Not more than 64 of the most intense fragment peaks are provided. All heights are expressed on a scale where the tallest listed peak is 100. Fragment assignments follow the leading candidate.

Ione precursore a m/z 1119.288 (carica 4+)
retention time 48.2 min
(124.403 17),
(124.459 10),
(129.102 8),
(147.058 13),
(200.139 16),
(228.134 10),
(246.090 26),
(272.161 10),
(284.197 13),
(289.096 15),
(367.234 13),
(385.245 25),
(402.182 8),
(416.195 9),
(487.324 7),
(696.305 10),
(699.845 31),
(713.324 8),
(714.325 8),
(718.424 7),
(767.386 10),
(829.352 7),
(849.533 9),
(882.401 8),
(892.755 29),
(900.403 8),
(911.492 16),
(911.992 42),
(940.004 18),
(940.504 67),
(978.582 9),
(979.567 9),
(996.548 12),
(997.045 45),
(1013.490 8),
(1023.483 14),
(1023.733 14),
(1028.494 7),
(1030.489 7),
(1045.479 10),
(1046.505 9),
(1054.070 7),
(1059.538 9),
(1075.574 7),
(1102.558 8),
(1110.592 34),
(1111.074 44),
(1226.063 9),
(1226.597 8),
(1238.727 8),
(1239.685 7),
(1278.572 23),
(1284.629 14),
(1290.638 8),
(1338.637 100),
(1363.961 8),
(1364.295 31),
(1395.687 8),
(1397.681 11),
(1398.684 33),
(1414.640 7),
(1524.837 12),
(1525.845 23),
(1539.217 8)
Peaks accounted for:
  767.386 y6
  882.401 y7
  1045.479 y8
  1398.684 y11
  699.845 y11 2+
  1030.489 y17 2+
  1338.637 y22 2+
  892.755 y22 3+
  1539.217 y25 2+
  1363.961 y35 3+
  284.197 b3
  385.245 b4
  1284.629 b13
  367.234 b4-H2O
  272.161 int(GLT)
  402.182 int(IC[+71.0371]N)
  1364.295 y35 3+ isotope
Top hit: LGLTPSTAEIDDAIC[+71.0371]NIPEFQDDKGVFDPQKYDNFISMR
Posterior probability: 0.35
Measured neutral mass: 4473.123 Da

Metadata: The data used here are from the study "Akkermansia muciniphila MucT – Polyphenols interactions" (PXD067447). The sample was taken from Akkermansia muciniphila ATCC BAA-835. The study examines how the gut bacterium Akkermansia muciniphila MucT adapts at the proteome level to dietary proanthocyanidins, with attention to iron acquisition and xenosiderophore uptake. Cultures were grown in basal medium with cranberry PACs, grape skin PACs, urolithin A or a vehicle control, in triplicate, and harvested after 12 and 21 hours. Experimental condition: strain: MucT (ATCC BAA-835); material: cells; medium: basal medium; treatment: vehicle control; time: 12 h. Proteins were digested with trypsin. Recorded with HCD fragmentation (instrument: Orbitrap Exploris 480).